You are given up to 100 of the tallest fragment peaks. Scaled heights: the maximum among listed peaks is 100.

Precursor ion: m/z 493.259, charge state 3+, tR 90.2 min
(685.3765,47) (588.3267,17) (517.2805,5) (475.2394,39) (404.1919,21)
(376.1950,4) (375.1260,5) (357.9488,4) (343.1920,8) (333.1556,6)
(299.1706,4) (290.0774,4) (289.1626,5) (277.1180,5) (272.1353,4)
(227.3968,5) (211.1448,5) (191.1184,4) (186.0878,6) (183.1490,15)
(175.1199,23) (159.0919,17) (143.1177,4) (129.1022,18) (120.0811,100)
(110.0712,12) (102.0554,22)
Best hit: FANAIFEPLWNR
Probability correct: 0.99
Molecular formula: C71H100N18O17; Calculated monoisotopic mass: 1476.7514 Da; Share of listed intensity explained: 87%; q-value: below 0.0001; Observed mass: 1476.755 Da; Residues the ladder does not order: F1-N3, F6-E7
Fragment matches:
120.08 → Imm-F
685.38 → y5
475.24 → y3
175.12 → y1
102.06 → Imm-E
404.19 → b4
588.33 → y4
159.09 → Imm-W
183.15 → PL-CO internal
343.19 → y5²⁺
333.16 → b3
186.09 → AN internal
517.28 → b5
211.14 → PL internal
289.16 → y2
277.12 → FE internal
299.17 → NAI internal
376.20 → a4
272.14 → y2-NH3
191.12 → a2

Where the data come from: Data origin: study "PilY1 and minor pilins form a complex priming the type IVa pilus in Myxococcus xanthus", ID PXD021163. Sample source (organism): Myxococcus xanthus DK 1622. Recorded for this sample: strain: DK1622 derivative. The sample was digested using trypsin. MS/MS acquired on Q Exactive.